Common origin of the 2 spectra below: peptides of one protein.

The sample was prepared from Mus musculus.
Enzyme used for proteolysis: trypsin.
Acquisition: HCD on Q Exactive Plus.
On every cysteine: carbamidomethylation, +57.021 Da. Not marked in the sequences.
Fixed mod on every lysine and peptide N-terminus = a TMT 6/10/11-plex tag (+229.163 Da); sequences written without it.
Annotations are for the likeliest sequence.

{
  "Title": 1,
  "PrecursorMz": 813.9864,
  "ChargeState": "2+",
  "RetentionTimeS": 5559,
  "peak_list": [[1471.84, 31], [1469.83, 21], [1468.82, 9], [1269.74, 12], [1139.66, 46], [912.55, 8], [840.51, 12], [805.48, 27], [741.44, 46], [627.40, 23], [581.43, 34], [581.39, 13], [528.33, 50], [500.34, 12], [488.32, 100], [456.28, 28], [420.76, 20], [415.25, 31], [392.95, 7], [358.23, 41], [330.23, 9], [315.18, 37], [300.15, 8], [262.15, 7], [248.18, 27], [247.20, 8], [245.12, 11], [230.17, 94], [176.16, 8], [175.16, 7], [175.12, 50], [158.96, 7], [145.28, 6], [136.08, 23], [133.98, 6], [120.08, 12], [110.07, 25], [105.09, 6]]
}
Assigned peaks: y1 +R 175.12 | y2 +S 262.15 | y4 +IL 488.32 | y12 1269.74 | b1 +Q 358.23 | b2 +G 415.25 | b3 +L 528.33 | b4 +V 627.40 | b5 +N 741.44 | b6 +V 840.51 | b9 +ALD 1139.66 | y2-NH3 245.12 | a1 330.23 | a3 500.34 | prec-NH3^2 805.48 | internal ALD 300.15 | intact tag 230.17
Candidate peptides: {"QGLVNVALDILSR": "near certain"}

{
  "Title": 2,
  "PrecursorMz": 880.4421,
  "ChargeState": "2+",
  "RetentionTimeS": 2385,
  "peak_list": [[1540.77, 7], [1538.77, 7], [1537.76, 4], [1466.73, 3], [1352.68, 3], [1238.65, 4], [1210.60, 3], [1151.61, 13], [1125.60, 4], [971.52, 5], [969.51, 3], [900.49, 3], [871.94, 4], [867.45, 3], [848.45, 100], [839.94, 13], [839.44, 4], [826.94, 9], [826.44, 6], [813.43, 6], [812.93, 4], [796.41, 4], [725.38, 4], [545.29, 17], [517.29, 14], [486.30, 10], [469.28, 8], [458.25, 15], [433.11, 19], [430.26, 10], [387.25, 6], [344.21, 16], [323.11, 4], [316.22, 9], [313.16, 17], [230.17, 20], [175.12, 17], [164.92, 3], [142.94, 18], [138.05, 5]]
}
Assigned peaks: y1 +R 175.12 | y4 +PTL 486.30 | y8 900.49 | y9 +A 971.52 | b1 +N 344.21 | b2 +N 458.25 | b3 +S 545.29 | y4-NH3 469.28 | y11-CH4SO 1151.61 | y12-CH4SO 1238.65 | y13-CH4SO 1352.68 | b5-CH4SO 725.38 | b6-CH4SO 796.41 | b7-CH4SO 867.45 | b10-CH4SO 1210.60 | a1 316.22 | a2 430.26 | a3 517.29 | prec-CH4SO^2 848.45 | prec-NH3^2 871.94 | intact tag 230.17
Candidate peptides: {"NNSPM[Oxidation]AANQTPTLR": "very likely"}

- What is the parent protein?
  Transformation/transcription domain-associated protein (Trrap, Q80YV3).